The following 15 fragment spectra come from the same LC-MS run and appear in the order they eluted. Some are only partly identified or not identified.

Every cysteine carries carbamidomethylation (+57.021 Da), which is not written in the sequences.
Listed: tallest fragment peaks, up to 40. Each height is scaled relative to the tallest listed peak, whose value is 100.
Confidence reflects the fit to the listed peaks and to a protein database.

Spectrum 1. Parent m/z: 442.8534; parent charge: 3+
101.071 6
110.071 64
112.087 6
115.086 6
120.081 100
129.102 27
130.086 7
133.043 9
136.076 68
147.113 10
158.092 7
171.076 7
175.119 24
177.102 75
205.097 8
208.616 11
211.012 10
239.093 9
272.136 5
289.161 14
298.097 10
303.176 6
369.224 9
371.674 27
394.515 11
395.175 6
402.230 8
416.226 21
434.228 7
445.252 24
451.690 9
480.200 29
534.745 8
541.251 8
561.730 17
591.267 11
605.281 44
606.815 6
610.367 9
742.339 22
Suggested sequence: GFYGCHCGVGGR (99%)
PTMs: only the fixed ones
Chemical formula: C55H79N19O16S2
Precursor mass error: -0.7 ppm
Matched intensity: 74%
Bonds covered: 8 of 11
Peptide ends: one end was not made by the enzyme
Annotation:
175.119,y1
289.161,y3
445.252,y5
605.281,y6
742.339,y7
371.674,y7++
451.690,y8++
480.200,y9++
561.730,y10++
205.097,b2
158.092,y1-NH3
272.136,y3-NH3
177.102,a2
298.097,CH internal
110.071,H immonium
112.087,R-NH3 immonium
120.081,F immonium
133.043,C(cam) immonium
136.076,Y immonium

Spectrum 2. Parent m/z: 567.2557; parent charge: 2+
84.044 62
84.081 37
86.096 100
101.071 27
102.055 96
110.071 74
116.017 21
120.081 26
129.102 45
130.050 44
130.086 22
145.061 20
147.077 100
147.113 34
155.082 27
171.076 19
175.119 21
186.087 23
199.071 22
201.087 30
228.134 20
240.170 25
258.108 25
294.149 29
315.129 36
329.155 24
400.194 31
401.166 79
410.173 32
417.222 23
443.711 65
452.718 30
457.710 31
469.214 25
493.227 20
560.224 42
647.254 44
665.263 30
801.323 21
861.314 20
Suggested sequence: SGSDEVQVGQQ (45%); another sequence or form (55%)
Annotation:
147.077,y1
145.061,b2
130.050,y1-NH3
258.108,y2-NH3
315.129,y3-NH3
84.044,E-H2O immonium
101.071,Q immonium
102.055,E immonium

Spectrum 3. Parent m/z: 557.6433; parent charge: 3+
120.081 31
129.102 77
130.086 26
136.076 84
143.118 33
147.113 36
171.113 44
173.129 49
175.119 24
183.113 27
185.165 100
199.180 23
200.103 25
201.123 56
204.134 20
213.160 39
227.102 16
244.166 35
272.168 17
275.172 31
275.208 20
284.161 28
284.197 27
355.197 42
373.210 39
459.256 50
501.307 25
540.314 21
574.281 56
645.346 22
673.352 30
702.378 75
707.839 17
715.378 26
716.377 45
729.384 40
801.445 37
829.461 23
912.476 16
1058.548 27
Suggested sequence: VTVGKDDIQKMNPPK isolated at M+1 (35%); VTVGKDDIQKMN[Deamidated]PPK (20%); another sequence or form (45%)
Either deamidation, or the instrument picked a heavier isotope.
Annotation (first sequence):
147.113,y1
244.166,y2
171.113,y3++
201.123,b2
129.102,y1-H2O
130.086,y1-NH3
183.113,b2-H2O
173.129,a2

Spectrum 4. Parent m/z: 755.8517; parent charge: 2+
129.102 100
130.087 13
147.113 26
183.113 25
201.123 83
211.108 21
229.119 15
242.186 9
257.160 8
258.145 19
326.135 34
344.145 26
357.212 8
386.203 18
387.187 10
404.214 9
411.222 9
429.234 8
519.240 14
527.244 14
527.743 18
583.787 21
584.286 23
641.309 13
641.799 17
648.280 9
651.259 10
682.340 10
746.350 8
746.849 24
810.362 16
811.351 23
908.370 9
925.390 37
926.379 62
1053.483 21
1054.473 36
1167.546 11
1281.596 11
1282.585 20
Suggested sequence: EVDLKDYEDQ[Deamidated]QK (75%); EVDLKDYEDQQ[Deamidated]K (20%)
Same sequence; the site is what is uncertain.
Annotation (first sequence):
147.113,y1
404.214,y3
519.240,y4
648.280,y5
811.351,y6
926.379,y7
1054.473,y8
527.743,y8++
1167.546,y9
584.286,y9++
1282.585,y10
641.799,y10++
229.119,b2
344.145,b3
129.102,y1-H2O
130.087,y1-NH3
257.160,y2-H2O
258.145,y2-NH3
386.203,y3-H2O
387.187,y3-NH3
908.370,y7-H2O
211.108,b2-H2O
326.135,b3-H2O
682.340,b6-H2O
201.123,a2
746.849,parent-H2O++
242.186,LK internal
357.212,DLK internal

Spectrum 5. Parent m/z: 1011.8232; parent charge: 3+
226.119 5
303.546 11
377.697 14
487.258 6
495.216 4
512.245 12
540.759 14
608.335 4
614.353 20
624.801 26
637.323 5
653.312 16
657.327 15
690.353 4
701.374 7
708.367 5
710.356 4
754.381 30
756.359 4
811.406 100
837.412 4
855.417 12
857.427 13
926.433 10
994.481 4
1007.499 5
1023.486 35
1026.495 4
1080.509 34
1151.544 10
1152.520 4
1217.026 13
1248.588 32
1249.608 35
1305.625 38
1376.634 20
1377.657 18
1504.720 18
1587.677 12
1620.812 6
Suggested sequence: MAFLRSMWGVLSALGRSGAELCTGCGSR isolated at M+3 (60%); another sequence or form (40%)
Annotation:
926.433,y18++
837.412,b7
1023.486,b8
512.245,b8++
1080.509,b9
540.759,b9++
690.353,b12++
1620.812,b15
1376.634,b26-NH3++

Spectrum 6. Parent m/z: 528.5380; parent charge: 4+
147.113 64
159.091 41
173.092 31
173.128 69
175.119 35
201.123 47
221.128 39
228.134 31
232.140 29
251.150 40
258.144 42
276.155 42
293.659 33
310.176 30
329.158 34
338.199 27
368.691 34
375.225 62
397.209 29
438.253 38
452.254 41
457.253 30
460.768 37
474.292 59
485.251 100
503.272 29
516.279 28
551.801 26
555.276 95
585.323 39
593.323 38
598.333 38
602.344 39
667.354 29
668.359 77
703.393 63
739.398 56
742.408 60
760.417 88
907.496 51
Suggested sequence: GRN[Deamidated]KFVTVQATFGTQVVEK isolated at M+1 (90%)
PTMs: deamidation on N3
Chemical formula: C94H152N26O29
Matched intensity: 58%
Bonds covered: 13 of 18
Annotation:
147.113,y1
276.155,y2
375.225,y3
474.292,y4
602.344,y5
760.417,y7
907.496,y8
329.158,b3
457.253,b4
703.393,b6
452.254,b8++
516.279,b9++
551.801,b10++
258.144,y2-H2O
585.323,y5-NH3
742.408,y7-H2O
293.659,b5-H2O++
593.323,b11-H2O++
667.354,b12-NH3++
173.092,AT internal
173.128,VT-CO internal
201.123,VT internal
228.134,VQ internal

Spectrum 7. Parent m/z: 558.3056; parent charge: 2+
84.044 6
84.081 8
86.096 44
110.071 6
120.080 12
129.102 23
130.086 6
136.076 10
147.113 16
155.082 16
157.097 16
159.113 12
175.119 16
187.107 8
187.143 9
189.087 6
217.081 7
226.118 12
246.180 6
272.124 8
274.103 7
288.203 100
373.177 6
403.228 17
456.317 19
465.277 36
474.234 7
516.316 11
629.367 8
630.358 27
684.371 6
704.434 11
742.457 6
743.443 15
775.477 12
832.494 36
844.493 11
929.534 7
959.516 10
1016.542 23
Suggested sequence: VGDTLNLN[Deamidated]LR (99%)
PTMs: deamidation on N8
Chemical formula: C47H82N14O17
Precursor mass error: -1.4 ppm
Matched intensity: 56%
Bonds covered: 9 of 9
Annotation:
175.119,y1
288.203,y2
403.228,y3
516.316,y4
630.358,y5
743.443,y6
844.493,y7
959.516,y8
1016.542,y9
157.097,b2
272.124,b3
373.177,b4
129.102,a2
189.087,DT-CO internal
217.081,DT internal
274.103,GDT internal
86.096,L/I immonium

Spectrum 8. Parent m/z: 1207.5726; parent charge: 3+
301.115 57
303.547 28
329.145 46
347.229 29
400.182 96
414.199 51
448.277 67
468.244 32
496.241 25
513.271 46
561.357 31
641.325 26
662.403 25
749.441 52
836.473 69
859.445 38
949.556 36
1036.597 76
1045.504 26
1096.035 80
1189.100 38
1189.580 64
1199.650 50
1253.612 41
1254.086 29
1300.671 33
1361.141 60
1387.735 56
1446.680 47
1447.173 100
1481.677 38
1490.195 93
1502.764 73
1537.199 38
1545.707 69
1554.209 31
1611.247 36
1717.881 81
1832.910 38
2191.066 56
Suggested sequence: VDNALQSGNSQESVTEQDSKDSTYSLSSTLTLSK isolated at M+1 (90%)
PTMs: none
Chemical formula: C148H243N41O64
Matched intensity: 85%
Bonds covered: 22 of 33
Annotation:
347.229,y3
448.277,y4
561.357,y5
662.403,y6
749.441,y7
836.473,y8
949.556,y9
1036.597,y10
1199.650,y11
1387.735,y13
1502.764,y14
1717.881,y16
859.445,y16++
1832.910,y17
1045.504,y19++
2191.066,y20
1096.035,y20++
1253.612,y23++
1361.141,y25++
1446.680,y27++
1490.195,y28++
1554.209,y29++
329.145,b3
400.182,b4
513.271,b5
641.325,b6
1481.677,y28-NH3++
1545.707,y29-NH3++
496.241,b5-NH3
301.115,DNA internal
414.199,DNAL internal
1447.173,y27++ 13C

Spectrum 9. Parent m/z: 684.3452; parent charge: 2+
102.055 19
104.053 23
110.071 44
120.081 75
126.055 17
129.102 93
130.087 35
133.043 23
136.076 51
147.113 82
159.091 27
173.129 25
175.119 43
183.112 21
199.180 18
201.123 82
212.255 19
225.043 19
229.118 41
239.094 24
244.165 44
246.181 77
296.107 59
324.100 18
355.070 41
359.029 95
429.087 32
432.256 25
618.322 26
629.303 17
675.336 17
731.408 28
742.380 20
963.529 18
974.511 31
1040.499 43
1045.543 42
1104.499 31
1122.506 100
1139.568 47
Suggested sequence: EVVADSVWVDVK with a sodium ion in place of a proton (+21.982 Da) (unlocalised) (40%); another sequence or form (60%)
Annotation:
147.113,y1
246.181,y2
1040.499,y9
1139.568,y10
229.118,b2
1122.506,b10
129.102,y1-H2O
130.087,y1-NH3
1104.499,b10-H2O
102.055,a1
201.123,a2
675.336,parent-H2O++
159.091,W immonium

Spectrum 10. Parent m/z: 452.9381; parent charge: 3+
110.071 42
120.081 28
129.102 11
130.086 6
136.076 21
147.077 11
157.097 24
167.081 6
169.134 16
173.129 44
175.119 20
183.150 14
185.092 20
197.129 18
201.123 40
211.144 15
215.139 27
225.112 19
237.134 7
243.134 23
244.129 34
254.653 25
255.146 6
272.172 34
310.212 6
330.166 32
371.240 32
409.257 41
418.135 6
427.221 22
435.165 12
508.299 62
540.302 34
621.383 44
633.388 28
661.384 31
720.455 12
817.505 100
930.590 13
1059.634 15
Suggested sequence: PSLELPVLHVPR (99%)
PTMs: none
Chemical formula: C63H105N17O16
Precursor mass error: -0.0 ppm
Matched intensity: 79%
Bonds covered: 10 of 11
Peptide ends: one end was not made by the enzyme
Annotation:
175.119,y1
272.172,y2
371.240,y3
508.299,y4
254.653,y4++
621.383,y5
720.455,y6
817.505,y7
409.257,y7++
930.590,y8
1059.634,y9
185.092,b2
427.221,b4
540.302,b5
255.146,y2-NH3
167.081,b2-H2O
157.097,a2
169.134,PV-CO internal
173.129,SL-CO internal
183.150,LP-CO internal
197.129,PV internal
201.123,SL internal
211.144,LP internal
215.139,LE-CO internal
237.134,HV internal
243.134,LE internal
310.212,LPV internal
330.166,SLE internal
110.071,H immonium

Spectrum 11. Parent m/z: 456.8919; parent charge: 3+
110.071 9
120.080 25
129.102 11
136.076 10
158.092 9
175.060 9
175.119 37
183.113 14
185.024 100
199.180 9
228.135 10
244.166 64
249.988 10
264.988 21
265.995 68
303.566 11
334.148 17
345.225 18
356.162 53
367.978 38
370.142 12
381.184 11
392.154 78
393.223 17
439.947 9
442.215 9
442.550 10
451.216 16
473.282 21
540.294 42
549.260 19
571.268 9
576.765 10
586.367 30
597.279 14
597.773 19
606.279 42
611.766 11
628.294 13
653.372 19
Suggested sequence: LNMGITDLQGLR plus a calcium ion in place of two protons (+37.947 Da), site not determined (90%)
Annotation:
175.119,y1
345.225,y3
473.282,y4
586.367,y5
571.268,y10++
381.184,y10+++
628.294,y11++
228.135,b2
158.092,y1-NH3
451.216,parent-NH3+++

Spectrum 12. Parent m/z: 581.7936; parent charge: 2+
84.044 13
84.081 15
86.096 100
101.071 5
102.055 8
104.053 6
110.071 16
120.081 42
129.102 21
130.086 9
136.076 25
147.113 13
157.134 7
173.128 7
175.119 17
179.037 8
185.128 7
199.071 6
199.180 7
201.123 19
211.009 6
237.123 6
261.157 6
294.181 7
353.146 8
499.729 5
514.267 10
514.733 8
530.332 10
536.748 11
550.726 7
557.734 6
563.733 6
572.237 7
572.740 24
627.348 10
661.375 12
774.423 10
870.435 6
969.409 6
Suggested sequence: ESATFLGYFK (99%)
PTMs: none
Chemical formula: C56H79N11O16
Precursor mass error: +1.7 ppm
Matched intensity: 56%
Bonds covered: 5 of 9
Peptide ends: one end was not made by the enzyme
Annotation:
147.113,y1
294.181,y2
514.267,y4
627.348,y5
774.423,y6
129.102,y1-H2O
130.086,y1-NH3
199.071,b2-H2O
102.055,a1
261.157,FL internal
84.044,E-H2O immonium
84.081,K-NH3 immonium
86.096,L/I immonium
120.081,F immonium
136.076,Y immonium

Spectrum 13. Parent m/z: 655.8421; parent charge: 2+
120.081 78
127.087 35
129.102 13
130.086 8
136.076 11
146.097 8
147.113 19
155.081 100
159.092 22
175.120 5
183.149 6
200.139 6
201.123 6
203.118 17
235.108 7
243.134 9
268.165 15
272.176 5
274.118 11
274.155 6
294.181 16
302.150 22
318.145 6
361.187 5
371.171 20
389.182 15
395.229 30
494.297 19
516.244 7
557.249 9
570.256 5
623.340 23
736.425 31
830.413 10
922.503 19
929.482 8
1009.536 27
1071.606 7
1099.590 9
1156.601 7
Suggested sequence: [Delta:H(2)C(2)]-AGFSWIEVTFK (90%)
PTMs: an acetaldehyde adduct on the N-terminus
Precursor mass error: -0.8 ppm
Matched intensity: 83%
Bonds covered: 9 of 10
Annotation:
147.113,y1
294.181,y2
395.229,y3
494.297,y4
623.340,y5
736.425,y6
922.503,y7
1009.536,y8
1156.601,y9
155.081,b2
302.150,b3
389.182,b4
129.102,y1-H2O
130.086,y1-NH3
371.171,b4-H2O
557.249,b5-H2O
127.087,a2
274.155,a3
361.187,a4
201.123,VT internal
235.108,FS internal
243.134,IE internal
274.118,SW internal
516.244,SWIE internal
120.081,F immonium
159.092,W immonium

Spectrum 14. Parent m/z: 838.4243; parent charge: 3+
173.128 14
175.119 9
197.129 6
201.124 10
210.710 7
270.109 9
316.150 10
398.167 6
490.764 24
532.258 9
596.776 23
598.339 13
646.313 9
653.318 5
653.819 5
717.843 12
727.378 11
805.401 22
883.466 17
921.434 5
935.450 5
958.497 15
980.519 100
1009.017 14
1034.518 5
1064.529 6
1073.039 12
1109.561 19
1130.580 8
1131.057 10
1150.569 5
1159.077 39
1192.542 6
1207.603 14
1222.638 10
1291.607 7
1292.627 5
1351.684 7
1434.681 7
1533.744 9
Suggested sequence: no peptide assigned

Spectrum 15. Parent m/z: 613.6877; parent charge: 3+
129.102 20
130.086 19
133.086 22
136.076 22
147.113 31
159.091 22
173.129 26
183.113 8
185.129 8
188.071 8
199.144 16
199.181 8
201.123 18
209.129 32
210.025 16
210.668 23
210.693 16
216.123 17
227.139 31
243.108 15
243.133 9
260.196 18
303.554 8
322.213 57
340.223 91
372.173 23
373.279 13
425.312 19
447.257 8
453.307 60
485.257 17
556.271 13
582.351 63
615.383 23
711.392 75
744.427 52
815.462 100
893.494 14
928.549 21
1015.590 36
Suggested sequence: [Delta:H(2)C(2)]-LSLLEELSLAENQLLK (90%)
PTMs: an acetaldehyde adduct on the N-terminus
Precursor mass error: +0.6 ppm
Matched intensity: 76%
Bonds covered: 12 of 15
Annotation:
147.113,y1
260.196,y2
373.279,y3
615.383,y5
744.427,y6
815.462,y7
928.549,y8
227.139,b2
340.223,b3
453.307,b4
582.351,b5
711.392,b6
129.102,y1-H2O
130.086,y1-NH3
209.129,b2-H2O
322.213,b3-H2O
893.494,b8-H2O
199.144,a2
425.312,a4
173.129,SL-CO internal
183.113,SL-H2O internal
185.129,LA internal
201.123,SL internal
243.108,NQ internal
243.133,LE internal

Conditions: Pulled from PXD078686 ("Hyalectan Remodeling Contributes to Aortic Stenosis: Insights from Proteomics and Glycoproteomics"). The sample originates from Homo sapiens. Human aortic valve leaflets from heart transplant donors (controls) and from patients with calcific aortic valve disease, the latter split into noncalcified and calcified regions, were profiled by extracellular matrix proteomics to study hyalectan remodelling. This dataset holds the guanidine hydrochloride (core matrisome) extracts. Experimental condition: material: aortic valve leaflet; extract: 4 M guanidine hydrochloride extract (core matrisome), deglycosylated. Proteolysis: trypsin. Spectra were acquired by HCD fragmentation; the instrument was Q Exactive HF.